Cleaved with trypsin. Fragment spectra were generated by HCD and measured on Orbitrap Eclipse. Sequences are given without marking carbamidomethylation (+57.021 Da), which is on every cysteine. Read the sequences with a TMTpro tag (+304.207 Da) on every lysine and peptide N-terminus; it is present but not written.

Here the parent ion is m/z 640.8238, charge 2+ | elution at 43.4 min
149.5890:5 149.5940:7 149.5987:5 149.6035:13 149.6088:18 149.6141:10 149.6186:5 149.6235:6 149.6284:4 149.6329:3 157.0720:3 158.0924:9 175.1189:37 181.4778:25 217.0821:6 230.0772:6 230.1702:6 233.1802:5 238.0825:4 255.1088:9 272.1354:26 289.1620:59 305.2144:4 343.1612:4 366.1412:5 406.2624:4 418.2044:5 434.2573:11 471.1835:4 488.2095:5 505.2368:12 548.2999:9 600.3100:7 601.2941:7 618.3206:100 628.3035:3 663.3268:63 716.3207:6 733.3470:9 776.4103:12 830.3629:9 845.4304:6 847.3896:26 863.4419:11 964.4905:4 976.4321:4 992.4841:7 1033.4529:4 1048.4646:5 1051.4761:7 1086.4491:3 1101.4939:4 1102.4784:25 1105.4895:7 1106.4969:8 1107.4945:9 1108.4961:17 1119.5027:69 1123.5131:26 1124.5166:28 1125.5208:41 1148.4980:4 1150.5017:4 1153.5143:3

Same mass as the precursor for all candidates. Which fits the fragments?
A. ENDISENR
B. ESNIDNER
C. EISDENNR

A, namely ENDISENR. Matched b and y ions by option: 13 for A, 5 for B and 5 for C.

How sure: confident
Matched peaks:
y5	618.32
b3	663.33
y2	289.16
y1	175.12
y2-NH3	272.14
y7	847.39
y4	505.24
b4	776.41
b1	434.26
b5	863.44
y1-NH3	158.09
y6	733.35
b2	548.30
y7-NH3	830.36
b6	992.48
y5-NH3	601.29
y5-H2O	600.31
y6-NH3	716.32
internal SE	217.08
internal ND	230.08
b5-H2O	845.43
y4-NH3	488.21
y3	418.20
intact tag	305.21
a6	964.49
internal NDI	343.16
a1	406.26